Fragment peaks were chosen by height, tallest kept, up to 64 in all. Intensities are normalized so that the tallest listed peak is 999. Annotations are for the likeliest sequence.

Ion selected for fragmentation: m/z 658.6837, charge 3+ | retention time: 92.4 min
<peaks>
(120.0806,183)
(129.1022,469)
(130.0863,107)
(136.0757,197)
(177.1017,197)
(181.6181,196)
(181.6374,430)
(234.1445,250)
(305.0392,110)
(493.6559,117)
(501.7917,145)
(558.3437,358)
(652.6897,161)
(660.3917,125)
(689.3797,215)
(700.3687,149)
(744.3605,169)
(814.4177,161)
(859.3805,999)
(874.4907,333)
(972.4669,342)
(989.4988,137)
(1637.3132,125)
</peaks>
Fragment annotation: 129.1022 is y1-H2O, 130.0863 is y1-NH3, 234.1445 is y2, 501.7917 is y9 2+, 558.3437 is y10 2+, 652.6897 is parent-H2O 3+, 660.3917 is y6, 744.3605 is b6, 814.4177 is b14 2+, 859.3805 is b7, 874.4907 is y8, 972.4669 is b8
Putative peptide: LRSEEEDLKDVEALLSK
Certainty: 90%
Lower-ranked matches: none found
Modifications: none; Monoisotopic mass: 1973.0317 Da; Error: -1.2 ppm; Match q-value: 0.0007; Neutral mass: 1973.029 Da

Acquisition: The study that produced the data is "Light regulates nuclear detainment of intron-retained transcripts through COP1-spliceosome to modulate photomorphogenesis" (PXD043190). The analysed material came from Arabidopsis thaliana. The sample: genotype: DCS3 overexpression (HA tag); treatment: immunoprecipitation bait DCS3 (HA tag). The protein sample was treated with trypsin for digestion. Peptides were fragmented with HCD and the spectra were recorded on Orbitrap Fusion.